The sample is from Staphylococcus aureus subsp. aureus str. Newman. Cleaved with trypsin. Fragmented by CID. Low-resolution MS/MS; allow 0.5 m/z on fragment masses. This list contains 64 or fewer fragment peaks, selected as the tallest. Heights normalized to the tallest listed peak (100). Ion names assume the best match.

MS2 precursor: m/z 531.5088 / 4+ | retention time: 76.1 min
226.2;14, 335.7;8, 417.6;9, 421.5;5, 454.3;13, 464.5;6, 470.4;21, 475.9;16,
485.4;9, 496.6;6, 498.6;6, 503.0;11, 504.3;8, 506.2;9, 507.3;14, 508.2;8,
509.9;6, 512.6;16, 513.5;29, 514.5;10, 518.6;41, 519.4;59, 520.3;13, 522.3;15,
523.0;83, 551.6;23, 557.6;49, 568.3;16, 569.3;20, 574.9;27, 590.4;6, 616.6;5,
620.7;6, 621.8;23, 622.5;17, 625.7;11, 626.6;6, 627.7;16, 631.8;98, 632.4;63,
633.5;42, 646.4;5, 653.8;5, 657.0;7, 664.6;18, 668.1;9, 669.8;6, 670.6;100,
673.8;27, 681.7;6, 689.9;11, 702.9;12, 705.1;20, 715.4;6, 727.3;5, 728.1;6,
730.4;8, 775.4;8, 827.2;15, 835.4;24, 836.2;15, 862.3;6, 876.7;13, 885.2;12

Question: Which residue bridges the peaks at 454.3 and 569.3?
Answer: Gap of 115.0 observed, consistent with residue mass 115.0 for aspartate (D).

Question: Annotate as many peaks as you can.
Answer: 226.2 (y(2)), 454.3 (y(4)), 470.4 (y(12)³⁺), 506.2 (y(9)²⁺), 519.4 (y(13)³⁺ or b(13)³⁺), 568.3 (b(5)), 569.3 (y(5)), 574.9 (y(10)²⁺), 625.7 (b(10)²⁺), 631.8 (y(11)²⁺), 632.4 (y(16)³⁺), 653.8 (b(11)²⁺), 670.6 (y(6) or y(17)³⁺), 705.1 (y(12)²⁺), 715.4 (b(6)), 727.3 (b(12)²⁺), 835.4 (b(14)²⁺), 862.3 (b(7)), 885.2 (b(15)²⁺)

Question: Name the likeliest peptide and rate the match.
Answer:
* NDSK(+8)DFFLHHGFTDVEAK(+8), firm

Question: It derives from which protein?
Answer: Uncharacterized N-acetyltransferase SAV1176 (SAV1176, Q931T2), residues 117 to 134.

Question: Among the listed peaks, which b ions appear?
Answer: b5, b6, b7, b10, b11, b12, b14 and b15.

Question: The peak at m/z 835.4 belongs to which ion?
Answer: The peak at m/z 835.4 belongs to b(14)²⁺, i.e. the first 14 residues (NDSKDFFLHHGFTD), charge 2+.